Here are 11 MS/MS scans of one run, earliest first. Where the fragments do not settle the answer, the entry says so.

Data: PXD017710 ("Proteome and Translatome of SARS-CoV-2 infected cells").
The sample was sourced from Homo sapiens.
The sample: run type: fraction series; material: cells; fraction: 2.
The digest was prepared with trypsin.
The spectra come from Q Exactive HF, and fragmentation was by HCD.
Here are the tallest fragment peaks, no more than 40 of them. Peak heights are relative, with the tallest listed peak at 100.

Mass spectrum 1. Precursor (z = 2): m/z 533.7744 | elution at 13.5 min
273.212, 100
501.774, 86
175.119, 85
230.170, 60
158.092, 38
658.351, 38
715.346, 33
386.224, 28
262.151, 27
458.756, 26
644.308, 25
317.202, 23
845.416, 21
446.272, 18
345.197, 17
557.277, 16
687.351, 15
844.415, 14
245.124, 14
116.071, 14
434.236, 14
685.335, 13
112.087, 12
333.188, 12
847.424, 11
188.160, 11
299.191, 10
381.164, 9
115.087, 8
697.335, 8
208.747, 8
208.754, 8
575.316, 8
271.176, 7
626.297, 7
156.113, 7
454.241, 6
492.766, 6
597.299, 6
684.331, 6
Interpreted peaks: y1 +R 175.119, y4 +SAL 446.272, y5 +E 575.316, b1 +[TMT6plex]-D 345.197, y1-NH3 158.092, y2-NH3 271.176, y6-CH4SO 658.351, b3-CH4SO 557.277, b4-CH4SO 644.308, b5-CH4SO 715.346, a1 317.202, prec-CH4SO(2+) 501.774, immonium R-NH3 112.087, whole tag 230.170
Assignment: [TMT6plex]-DM[Oxidation]ESALR
Conf.: near certain
Runners-up: none in contention
Elemental formula: C40[13C]4H76N11[15N]O16S; Theoretical neutral mass: 1065.5327 Da; Precursor neutral mass: 1065.534 Da

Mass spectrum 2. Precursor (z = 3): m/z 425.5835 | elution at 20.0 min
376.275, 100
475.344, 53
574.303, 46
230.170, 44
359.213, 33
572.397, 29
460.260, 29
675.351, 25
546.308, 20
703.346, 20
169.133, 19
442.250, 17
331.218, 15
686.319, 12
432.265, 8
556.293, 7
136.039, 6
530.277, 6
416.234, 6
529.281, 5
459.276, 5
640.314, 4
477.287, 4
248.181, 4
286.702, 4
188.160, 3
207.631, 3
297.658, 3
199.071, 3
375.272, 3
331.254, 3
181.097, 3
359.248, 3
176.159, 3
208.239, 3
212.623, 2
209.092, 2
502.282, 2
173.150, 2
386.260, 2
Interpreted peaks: y1 +K[TMT6plex] 376.275, y2 +V 475.344, y3 +P 572.397, y3(2+) 286.702, b1 +[TMT6plex]-E 359.213, b2 +T 460.260, b3 +N 574.303, b4 +E 703.346, y1-NH3 359.248, b2-H2O 442.250, b3-H2O 556.293, b4-NH3 686.319, a1 331.218, a2 432.265, a3 546.308, a4 675.351, whole tag 230.170
Assignment: [TMT6plex]-ETNEPVK[TMT6plex]
Conf.: near certain
Runners-up: none in contention
Elemental formula: C50[13C]8H97N11[15N]2O18; Theoretical neutral mass: 1273.7284 Da; Precursor neutral mass: 1273.729 Da

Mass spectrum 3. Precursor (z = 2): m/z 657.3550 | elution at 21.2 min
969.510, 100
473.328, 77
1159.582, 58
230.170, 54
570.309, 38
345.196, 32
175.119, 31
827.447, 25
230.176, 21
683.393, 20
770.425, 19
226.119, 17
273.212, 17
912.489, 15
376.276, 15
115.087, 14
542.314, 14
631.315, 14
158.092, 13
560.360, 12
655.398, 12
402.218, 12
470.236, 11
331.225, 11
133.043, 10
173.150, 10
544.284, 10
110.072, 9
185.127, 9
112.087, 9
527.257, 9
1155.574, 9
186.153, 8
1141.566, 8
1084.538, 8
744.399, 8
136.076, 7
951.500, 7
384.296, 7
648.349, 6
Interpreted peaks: y1 +R 175.119, y5 544.284, y6 +S 631.315, y7 +L 744.399, y9 +PA 912.489, y10 +G 969.510, b1 +[TMT6plex]-D 345.196, b2 +G 402.218, b4 +PA 570.309, b5 +L 683.393, b6 +S 770.425, b7 +G 827.447, y1-NH3 158.092, y4-NH3 470.236, y5-NH3 527.257, y10-H2O 951.500, a4 542.314, a5 655.398, prec-H2O(2+) 648.349, internal AL 185.127, internal PQ 226.119, immonium R-NH3 112.087, whole tag 230.170
Assignment: [TMT6plex]-DGPALSGPQSR
Conf.: near certain
Runners-up: none in contention
Elemental formula: C52[13C]4H93N16[15N]O19; Theoretical neutral mass: 1312.6938 Da; Precursor neutral mass: 1312.695 Da

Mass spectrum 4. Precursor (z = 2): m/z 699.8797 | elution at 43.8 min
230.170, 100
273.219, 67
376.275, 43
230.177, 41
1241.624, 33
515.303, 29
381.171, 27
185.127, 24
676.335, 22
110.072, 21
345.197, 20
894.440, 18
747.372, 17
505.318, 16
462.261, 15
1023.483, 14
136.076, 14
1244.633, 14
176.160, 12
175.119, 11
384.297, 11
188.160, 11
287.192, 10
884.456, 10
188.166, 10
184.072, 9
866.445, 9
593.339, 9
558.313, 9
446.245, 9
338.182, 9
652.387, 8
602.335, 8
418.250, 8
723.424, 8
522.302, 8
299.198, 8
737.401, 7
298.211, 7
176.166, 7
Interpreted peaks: y1 +K[TMT6plex] 376.275, y2 +E 505.318, y5 +SYE 884.456, b1 +[TMT6plex]-G 287.192, b3 +LD 515.303, b4 +S 602.335, b6 +YE 894.440, b7 +E 1023.483, y5-H2O 866.445, immonium Y 136.076, whole tag 230.170
Assignment: [TMT6plex]-GLDSYEEK[TMT6plex]
Conf.: near certain
Runners-up: none in contention
Elemental formula: C56[13C]8H101N11[15N]2O21; Theoretical neutral mass: 1397.7444 Da; Precursor neutral mass: 1397.745 Da

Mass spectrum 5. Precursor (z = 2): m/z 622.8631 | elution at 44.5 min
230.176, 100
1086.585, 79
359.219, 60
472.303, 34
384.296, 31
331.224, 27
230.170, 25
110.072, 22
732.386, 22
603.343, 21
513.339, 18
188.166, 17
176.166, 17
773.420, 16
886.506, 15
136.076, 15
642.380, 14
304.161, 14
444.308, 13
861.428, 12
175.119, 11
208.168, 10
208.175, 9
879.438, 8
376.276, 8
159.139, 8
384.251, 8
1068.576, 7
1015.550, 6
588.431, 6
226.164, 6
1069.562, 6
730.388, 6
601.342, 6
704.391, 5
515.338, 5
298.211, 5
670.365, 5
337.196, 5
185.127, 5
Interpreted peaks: y1 +R 175.119, y4 +LRA 515.338, y6 +EE 773.420, y7 +L 886.506, b1 +[TMT6plex]-E 359.219, b2 +L 472.303, b3 +E 601.342, b4 +E 730.388, a1 331.224, a2 444.308, whole tag 230.170
Assignment: [TMT6plex]-ELEELRAR
Conf.: long shot
Runners-up: [TMT6plex]-ELEEALRR (long shot); [TMT6plex]-ELEEAIRR (long shot)
Precursor neutral mass: 1243.712 Da

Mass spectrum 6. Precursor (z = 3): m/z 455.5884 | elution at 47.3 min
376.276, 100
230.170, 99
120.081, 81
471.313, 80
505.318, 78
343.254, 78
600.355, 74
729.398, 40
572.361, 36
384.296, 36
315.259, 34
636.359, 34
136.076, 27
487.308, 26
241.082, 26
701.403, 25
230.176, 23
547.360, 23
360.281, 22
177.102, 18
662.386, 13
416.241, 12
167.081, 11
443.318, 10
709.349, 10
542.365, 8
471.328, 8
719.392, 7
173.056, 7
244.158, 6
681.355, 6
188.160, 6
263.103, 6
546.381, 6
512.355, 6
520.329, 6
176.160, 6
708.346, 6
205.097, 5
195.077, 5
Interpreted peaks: y1 +K[TMT6plex] 376.276, y2 +E 505.318, y3 +M 636.359, b1 +[TMT6plex]-I 343.254, b2 +Q 471.313, b3 +E 600.355, b4 +E 729.398, y2-H2O 487.308, y2-H2O(2+) 244.158, a1 315.259, a2 443.318, a3 572.361, a4 701.403, whole tag 230.170
Assignment: [TMT6plex]-IQEEMEK[TMT6plex]
Conf.: near certain
Runners-up: none in contention
Elemental formula: C53[13C]8H103N11[15N]2O19S; Theoretical neutral mass: 1363.7423 Da; Precursor neutral mass: 1363.743 Da

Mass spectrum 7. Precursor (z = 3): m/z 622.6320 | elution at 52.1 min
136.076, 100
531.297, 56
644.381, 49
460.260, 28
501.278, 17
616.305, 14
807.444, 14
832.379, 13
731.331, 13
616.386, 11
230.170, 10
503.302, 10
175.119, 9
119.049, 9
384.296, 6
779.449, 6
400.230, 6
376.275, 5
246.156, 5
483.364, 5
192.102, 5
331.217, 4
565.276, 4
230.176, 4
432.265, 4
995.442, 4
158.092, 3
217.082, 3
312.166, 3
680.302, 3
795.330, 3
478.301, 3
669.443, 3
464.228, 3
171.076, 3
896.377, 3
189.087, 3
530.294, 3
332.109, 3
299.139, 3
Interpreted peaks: y1 +R 175.119, y2 +A 246.156, y4 +AM[Oxidation] 464.228, y5 +T 565.276, y6 +D 680.302, y7 +D 795.330, y8 +T 896.377, b1 +[TMT6plex]-T 331.217, b2 +E 460.260, b3 +A 531.297, b4 +L 644.381, b5 +Y 807.444, y1-NH3 158.092, y4-CH4SO 400.230, y5-CH4SO 501.278, y6-CH4SO 616.305, y7-CH4SO 731.331, y8-CH4SO 832.379, y9-CH4SO 995.442, a2 432.265, a3 503.302, a4 616.386, a5 779.449, internal TD-CO 189.087, internal TD 217.082, internal TDD 332.109, immonium Y 136.076, whole tag 230.170
Assignment: [TMT6plex]-TEALYYTDDTAM[Oxidation]AR
Conf.: near certain
Runners-up: none in contention
Elemental formula: C77[13C]4H125N18[15N]O29S; Theoretical neutral mass: 1864.8716 Da; Precursor neutral mass: 1864.874 Da

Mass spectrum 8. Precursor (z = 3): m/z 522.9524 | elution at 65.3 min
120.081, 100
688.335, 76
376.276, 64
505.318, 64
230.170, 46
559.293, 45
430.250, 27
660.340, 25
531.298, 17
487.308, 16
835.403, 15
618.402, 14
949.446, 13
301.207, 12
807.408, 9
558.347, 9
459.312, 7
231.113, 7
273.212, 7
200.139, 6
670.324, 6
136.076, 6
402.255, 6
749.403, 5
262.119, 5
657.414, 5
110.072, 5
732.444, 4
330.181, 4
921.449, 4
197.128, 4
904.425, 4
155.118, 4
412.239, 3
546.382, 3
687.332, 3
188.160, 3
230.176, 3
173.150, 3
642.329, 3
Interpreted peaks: y1 +K[TMT6plex] 376.276, y2 +E 505.318, y3 +I 618.402, y4 +N 732.444, b1 +[TMT6plex]-A 301.207, b2 +E 430.250, b3 +E 559.293, b4 +E 688.335, b5 +F 835.403, b6 +N 949.446, y2-H2O 487.308, b2-H2O 412.239, b4-H2O 670.324, a1 273.212, a2 402.255, a3 531.298, a4 660.340, a5 807.408, a6 921.449, internal FN 262.119, immonium F 120.081, whole tag 230.170
Assignment: [TMT6plex]-AEEEFNIEK[TMT6plex]
Conf.: near certain
Runners-up: none in contention
Elemental formula: C64[13C]8H113N13[15N]2O23; Theoretical neutral mass: 1565.8343 Da; Precursor neutral mass: 1565.835 Da

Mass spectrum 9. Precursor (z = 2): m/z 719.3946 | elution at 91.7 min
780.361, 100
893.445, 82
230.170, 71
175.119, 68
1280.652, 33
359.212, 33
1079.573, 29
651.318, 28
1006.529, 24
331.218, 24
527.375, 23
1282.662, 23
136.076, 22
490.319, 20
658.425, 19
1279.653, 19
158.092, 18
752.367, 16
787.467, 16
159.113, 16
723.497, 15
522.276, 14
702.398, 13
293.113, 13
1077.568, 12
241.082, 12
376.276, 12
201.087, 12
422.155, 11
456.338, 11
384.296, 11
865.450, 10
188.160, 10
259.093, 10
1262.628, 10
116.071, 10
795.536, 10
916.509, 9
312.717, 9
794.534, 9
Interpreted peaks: y1 +R 175.119, y6 658.425, y7 +E 787.467, y8 +E 916.509, y9 +Y 1079.573, b1 +[TMT6plex]-E 359.212, b2 +Y 522.276, b3 +E 651.318, b4 +E 780.361, b5 +L 893.445, b6 +L 1006.529, b7 +A 1077.568, y1-NH3 158.092, a1 331.218, a4 752.367, a5 865.450, internal EE-H2O 241.082, internal EE 259.093, internal YE 293.113, internal YEE 422.155, immonium Y 136.076, whole tag 230.170
Assignment: [TMT6plex]-EYEELLASVR
Conf.: near certain
Runners-up: none in contention
Elemental formula: C61[13C]4H105N14[15N]O21; Theoretical neutral mass: 1436.7714 Da; Precursor neutral mass: 1436.775 Da

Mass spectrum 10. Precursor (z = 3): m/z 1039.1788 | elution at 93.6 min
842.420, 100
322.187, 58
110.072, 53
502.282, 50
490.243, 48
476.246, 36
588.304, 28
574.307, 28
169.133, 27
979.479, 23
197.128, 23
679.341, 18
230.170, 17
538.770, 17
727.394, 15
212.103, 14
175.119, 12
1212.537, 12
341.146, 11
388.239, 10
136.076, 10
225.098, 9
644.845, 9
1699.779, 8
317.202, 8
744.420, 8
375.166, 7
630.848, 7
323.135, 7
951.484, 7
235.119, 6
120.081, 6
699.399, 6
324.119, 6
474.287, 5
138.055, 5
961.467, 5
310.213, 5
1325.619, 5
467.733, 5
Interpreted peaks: y1 +R 175.119, y2 +F 322.187, y5 +IED 679.341, y10 1212.537, y11 +L 1325.619, y14 +PNY 1699.779, b1 +[TMT6plex]-S 317.202, b2 +A 388.239, b3 +N 502.282, b5 +PQ 727.394, b6 +D 842.420, b7 +H 979.479, b7(2+) 490.243, b8(2+) +P 538.770, b9(2+) +V 588.304, b10(2+) +I 644.845, b7-H2O 961.467, a3 474.287, a5 699.399, a7 951.484, internal PV-CO 169.133, internal PV 197.128, internal NP 212.103, internal HP 235.119, internal PVI 310.213, internal PQD 341.146, internal PNY 375.166, immonium H 110.072, immonium F 120.081, immonium Y 136.076, whole tag 230.170
Assignment: [TMT6plex]-SANPQDHPVIQPNYLSTETDIEDFR
Conf.: near certain
Runners-up: none in contention
Elemental formula: C133[13C]4H208N35[15N]O47; Theoretical neutral mass: 3114.5097 Da; Precursor neutral mass: 3114.515 Da

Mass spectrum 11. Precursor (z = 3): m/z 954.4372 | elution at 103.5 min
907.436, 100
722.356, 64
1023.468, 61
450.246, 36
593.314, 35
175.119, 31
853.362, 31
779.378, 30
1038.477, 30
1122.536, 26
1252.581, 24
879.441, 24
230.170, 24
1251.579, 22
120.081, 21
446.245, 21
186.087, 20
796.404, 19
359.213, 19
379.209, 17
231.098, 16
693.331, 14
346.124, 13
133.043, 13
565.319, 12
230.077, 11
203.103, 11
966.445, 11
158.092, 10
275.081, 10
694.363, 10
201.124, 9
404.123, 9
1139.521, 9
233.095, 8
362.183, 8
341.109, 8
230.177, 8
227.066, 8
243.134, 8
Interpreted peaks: y1 +R 175.119, y3 +GF 379.209, y4 +A 450.246, y6 +NE 693.331, y7 +C[Carbamidomethyl] 853.362, y8 +I 966.445, y9 +G 1023.468, y10 +V 1122.536, y11 +E 1251.579, b1 +[TMT6plex]-E 359.213, b2 +S 446.245, b3 +F 593.314, b4 +E 722.356, b5 +G 779.378, b6 +Q 907.436, b7 +M 1038.477, b8 +T 1139.521, y1-NH3 158.092, y3-NH3 362.183, a3 565.319, a4 694.363, a6 879.441, internal GQ 186.087, internal TE-CO 203.103, internal DN 230.077, internal TE 231.098, internal MT 233.095, internal IE 243.134, internal C[Carbamidomethyl]N 275.081, internal TED 346.124, internal C[Carbamidomethyl]NE 404.123, immonium F 120.081, immonium C(cam) 133.043, whole tag 230.170, y11 isotope 1252.581
Assignment: [TMT6plex]-ESFEGQMTEDNIEVGIC[Carbamidomethyl]NEAGFR
Conf.: near certain
Runners-up: none in contention
Elemental formula: C117[13C]4H186N31[15N]O44S2; Theoretical neutral mass: 2860.2847 Da; Precursor neutral mass: 2860.290 Da